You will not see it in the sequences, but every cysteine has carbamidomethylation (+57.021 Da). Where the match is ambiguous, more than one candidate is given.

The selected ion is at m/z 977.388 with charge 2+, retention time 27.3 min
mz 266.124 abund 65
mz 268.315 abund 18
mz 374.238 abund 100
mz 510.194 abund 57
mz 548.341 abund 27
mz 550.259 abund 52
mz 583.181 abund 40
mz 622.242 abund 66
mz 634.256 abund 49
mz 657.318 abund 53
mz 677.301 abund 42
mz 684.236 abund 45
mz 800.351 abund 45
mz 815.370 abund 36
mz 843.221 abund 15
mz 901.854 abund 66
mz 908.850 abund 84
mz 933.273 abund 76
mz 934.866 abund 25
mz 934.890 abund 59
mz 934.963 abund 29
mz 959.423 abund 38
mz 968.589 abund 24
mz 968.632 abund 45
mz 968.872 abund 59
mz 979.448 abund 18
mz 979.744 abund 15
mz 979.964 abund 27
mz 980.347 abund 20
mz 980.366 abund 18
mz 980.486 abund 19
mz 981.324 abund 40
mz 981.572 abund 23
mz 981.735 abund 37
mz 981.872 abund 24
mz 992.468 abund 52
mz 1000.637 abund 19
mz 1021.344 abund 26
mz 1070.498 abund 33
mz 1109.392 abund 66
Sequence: HQY[Phospho]INEDEY[Phospho]EVNLK
Estimated probability: 90%
PTMs: phosphorylation on Y3 and phosphorylation on Y9 | Formula: C79H118N20O34P2 | Theoretical neutral mass: 1952.7595 Da | Matched intensity: 28% | Bonds covered: 6 of 13 | Protein: Ubiquitin carboxyl-terminal hydrolase 7 (USP7, Q93009) | Residues: 1048-1061 | Taxon: Homo sapiens | Precursor neutral mass: 1952.761 Da | Order not fixed by the main ion series: Y3-I4, N5-D7, Y9-V11, N12-K14
Fragment ions: 374.24 (y3), 908.85 (y13++), 266.12 (b2), 622.24 (b4), 980.35 (b7), 1109.39 (b8), 968.87 (parent-NH3++)

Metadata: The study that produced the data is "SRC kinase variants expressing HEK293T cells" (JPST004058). organism=Homo sapiens. Conditions of this sample: strain: HEK293T; material: cell lysate; extract: TiO2 phosphopeptide enrichment. The sample was digested using trypsin.